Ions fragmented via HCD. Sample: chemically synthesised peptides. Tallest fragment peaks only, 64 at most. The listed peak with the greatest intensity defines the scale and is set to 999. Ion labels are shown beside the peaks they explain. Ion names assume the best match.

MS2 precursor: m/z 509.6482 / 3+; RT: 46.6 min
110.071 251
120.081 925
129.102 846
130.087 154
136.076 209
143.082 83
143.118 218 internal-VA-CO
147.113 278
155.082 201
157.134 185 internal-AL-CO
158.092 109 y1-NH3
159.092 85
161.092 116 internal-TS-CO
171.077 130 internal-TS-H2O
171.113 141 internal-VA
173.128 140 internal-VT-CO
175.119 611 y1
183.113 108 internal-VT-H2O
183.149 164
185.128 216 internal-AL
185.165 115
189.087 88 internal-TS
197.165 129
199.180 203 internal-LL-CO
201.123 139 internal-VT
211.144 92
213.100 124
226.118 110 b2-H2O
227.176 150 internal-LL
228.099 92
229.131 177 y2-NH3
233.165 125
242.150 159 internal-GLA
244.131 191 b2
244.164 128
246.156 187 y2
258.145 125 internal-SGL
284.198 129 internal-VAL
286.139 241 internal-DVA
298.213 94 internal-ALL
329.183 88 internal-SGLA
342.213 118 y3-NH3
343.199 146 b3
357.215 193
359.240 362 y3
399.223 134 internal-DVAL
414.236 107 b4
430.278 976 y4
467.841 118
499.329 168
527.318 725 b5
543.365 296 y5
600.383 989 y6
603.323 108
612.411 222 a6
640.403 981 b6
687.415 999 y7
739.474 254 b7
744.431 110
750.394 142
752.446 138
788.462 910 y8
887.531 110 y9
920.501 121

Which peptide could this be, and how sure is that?
KDVALLVTSGLALAR (confident, 99%)

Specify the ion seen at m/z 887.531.
m/z 887.531 = y9; the last 9 residues (VTSGLALAR), charge 1+.